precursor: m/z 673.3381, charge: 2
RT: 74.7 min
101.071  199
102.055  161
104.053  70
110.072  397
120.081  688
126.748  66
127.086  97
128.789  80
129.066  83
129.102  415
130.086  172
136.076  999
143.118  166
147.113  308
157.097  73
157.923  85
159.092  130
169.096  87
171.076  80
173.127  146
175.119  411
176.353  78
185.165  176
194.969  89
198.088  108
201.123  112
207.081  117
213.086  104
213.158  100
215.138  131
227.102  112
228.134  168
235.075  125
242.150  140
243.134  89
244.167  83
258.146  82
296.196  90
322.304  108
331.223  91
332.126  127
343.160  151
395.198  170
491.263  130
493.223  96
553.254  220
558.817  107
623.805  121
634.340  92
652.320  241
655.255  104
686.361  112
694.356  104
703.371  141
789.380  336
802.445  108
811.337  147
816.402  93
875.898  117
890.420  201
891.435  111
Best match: VGADLTHVFC[Carbamidomethyl]AR
Estimated probability: 99%
Modified residues: carbamidomethylation on C10; Formula: C58H92N18O17S; Theoretical neutral mass: 1344.6609 Da; Intensity explained: 37%; Bonds covered: 9 of 11; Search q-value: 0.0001; Protein: ATP-dependent (S)-NAD(P)H-hydrate dehydratase (Naxd, Q9CZ42); Precursor neutral mass: 1344.662 Da; Stretches of unproven order: F9-A11
Ion assignments:
101.071  199 n/a
102.055  161 n/a
104.053  70 n/a
110.072  397 immonium H
120.081  688 immonium F
126.748  66 n/a
127.086  97 n/a
128.789  80 n/a
129.066  83 n/a
129.102  415 a2
130.086  172 n/a
136.076  999 n/a
143.118  166 n/a
147.113  308 n/a
157.097  73 b2
157.923  85 n/a
159.092  130 n/a
169.096  87 n/a
171.076  80 n/a
173.127  146 n/a
175.119  411 y1
176.353  78 n/a
185.165  176 n/a
194.969  89 n/a
198.088  108 n/a
201.123  112 n/a
207.081  117 n/a
213.086  104 n/a
213.158  100 n/a
215.138  131 n/a
227.102  112 n/a
228.134  168 b3
235.075  125 n/a
242.150  140 n/a
243.134  89 n/a
244.167  83 n/a
258.146  82 n/a
296.196  90 n/a
322.304  108 n/a
331.223  91 n/a
332.126  127 n/a
343.160  151 b4
395.198  170 y6(2+)
491.263  130 n/a
493.223  96 n/a
553.254  220 y4
558.817  107 n/a
623.805  121 y11(2+)
634.340  92 n/a
652.320  241 y5
655.255  104 n/a
686.361  112 n/a
694.356  104 b7
703.371  141 n/a
789.380  336 y6
802.445  108 n/a
811.337  147 n/a
816.402  93 n/a
875.898  117 n/a
890.420  201 y7
891.435  111 n/a

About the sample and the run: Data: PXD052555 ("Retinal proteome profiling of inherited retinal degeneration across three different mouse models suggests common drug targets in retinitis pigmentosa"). The analysed material came from Mus musculus. The sample: material: retina; genotype: wild type; health: healthy; time: postnatal day 38; setting: dark rearing to postnatal day 28, then cyclic light rearing for 9 days; sex: female. The enzyme used for digestion was trypsin. Instrument: Q Exactive (fragmentation by HCD).